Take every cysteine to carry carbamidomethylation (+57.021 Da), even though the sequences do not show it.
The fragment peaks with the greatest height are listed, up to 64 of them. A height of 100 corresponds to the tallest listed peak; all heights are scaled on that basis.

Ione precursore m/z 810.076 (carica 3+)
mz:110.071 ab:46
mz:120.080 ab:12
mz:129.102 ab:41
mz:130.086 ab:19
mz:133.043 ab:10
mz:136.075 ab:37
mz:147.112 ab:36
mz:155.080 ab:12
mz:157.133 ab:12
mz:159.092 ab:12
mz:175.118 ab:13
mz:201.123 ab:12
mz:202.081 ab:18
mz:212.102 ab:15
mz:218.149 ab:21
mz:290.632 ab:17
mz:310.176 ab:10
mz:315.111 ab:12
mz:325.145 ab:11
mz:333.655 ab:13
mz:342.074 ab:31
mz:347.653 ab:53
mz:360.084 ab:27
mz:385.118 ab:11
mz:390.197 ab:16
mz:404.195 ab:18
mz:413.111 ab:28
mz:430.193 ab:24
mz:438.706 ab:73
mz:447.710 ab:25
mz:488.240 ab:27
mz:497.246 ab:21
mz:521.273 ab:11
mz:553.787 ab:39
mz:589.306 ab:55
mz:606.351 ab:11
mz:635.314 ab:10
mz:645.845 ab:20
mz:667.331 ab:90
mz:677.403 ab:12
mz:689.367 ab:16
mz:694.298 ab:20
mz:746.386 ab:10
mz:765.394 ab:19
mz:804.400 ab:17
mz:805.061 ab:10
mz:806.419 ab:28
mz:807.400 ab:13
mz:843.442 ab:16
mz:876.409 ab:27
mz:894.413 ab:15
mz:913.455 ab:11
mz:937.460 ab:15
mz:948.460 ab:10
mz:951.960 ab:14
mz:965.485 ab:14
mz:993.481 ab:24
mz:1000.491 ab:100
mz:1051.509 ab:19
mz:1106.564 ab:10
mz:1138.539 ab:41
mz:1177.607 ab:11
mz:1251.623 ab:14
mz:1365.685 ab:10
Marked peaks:
147.112,y1
218.149,y2
606.351,y6
806.419,y8
937.460,y9
1051.509,y10
1138.539,y11
1251.623,y12
290.632,b4++
694.298,b5
347.653,b5++
404.195,b6++
894.413,b7
447.710,b7++
993.481,b8
497.246,b8++
1106.564,b9
553.787,b9++
1177.607,b10
589.306,b10++
645.845,b11++
689.367,b12++
746.386,b13++
129.102,y1-H2O
130.086,y1-NH3
201.123,y2-NH3
876.409,b7-H2O
438.706,b7-H2O++
488.240,b8-H2O++
965.485,a8
804.400,prec-NH3+++
202.081,internal-SN
110.071,imm(H)
Top hit: [Carbamyl]-RHENNLSVLAISNMEASSTLAK (0.60); or anything else (0.40)
Measured neutral mass: 2427.206 Da

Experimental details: The sample was obtained from Homo sapiens. The sample: strain: Expi293F; material: purified recombinant PBAF complex bound to acetylated nucleosome; treatment: DSS cross-linking with ADP-BeF3. The enzyme used for digestion was trypsin. Instrument used: Q Exactive. Fragmentation used: HCD.